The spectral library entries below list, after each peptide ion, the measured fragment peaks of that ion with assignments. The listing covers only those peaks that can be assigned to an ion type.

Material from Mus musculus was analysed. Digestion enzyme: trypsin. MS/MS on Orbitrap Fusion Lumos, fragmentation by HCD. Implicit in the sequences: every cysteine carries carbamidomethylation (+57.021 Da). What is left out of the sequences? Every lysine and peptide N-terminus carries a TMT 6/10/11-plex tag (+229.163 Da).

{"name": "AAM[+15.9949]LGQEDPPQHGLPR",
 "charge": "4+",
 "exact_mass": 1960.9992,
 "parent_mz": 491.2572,
 "peaks": [[372.244, 100, "b2"], [519.280, 85, "b3"], [451.254, 76, "y8²⁺"], [804.447, 50, "y7"], [901.500, 48, "y8"], [579.336, 38, "y5"], [442.277, 30, "y4"], [455.281, 25, "b3-CH4SO"], [402.727, 25, "y7²⁺"], [707.394, 15, "y6"], [272.172, 14, "y2"], [301.207, 12, "b1"], [689.385, 11, "b5"], [625.387, 9, "b5-CH4SO"], [290.172, 8, "y5²⁺"], [632.364, 8, "b4"], [230.170, 7, "whole tag"], [255.145, 7, "y2-NH3"], [344.249, 7, "a2"], [630.336, 6, "internal-PPQHGL"], [690.370, 6, "y6-NH3"], [186.087, 6, "internal-GQ"], [226.118, 6, "internal-PQ"], [323.171, 5, "internal-PPQ"], [533.283, 5, "internal-PQHGL"], [568.365, 5, "b4-CH4SO"], [604.369, 5, "a4"]]}
Chance of being right: 99%

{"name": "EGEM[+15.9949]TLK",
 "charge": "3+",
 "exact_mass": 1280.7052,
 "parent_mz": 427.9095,
 "peaks": [[376.276, 100, "y1"], [545.277, 62, "b3"], [489.360, 29, "y2"], [416.235, 27, "b2"], [517.282, 26, "a3"], [230.170, 26, "whole tag"], [359.213, 15, "b1"], [628.314, 11, "b4-CH4SO"], [590.408, 10, "y3"], [692.312, 8, "b4"], [527.267, 5, "b3-H2O"], [331.218, 4, "a1"], [398.224, 4, "b2-H2O"], [388.240, 3, "a2"], [359.249, 3, "y1-NH3"]]}
Chance of being right: 99%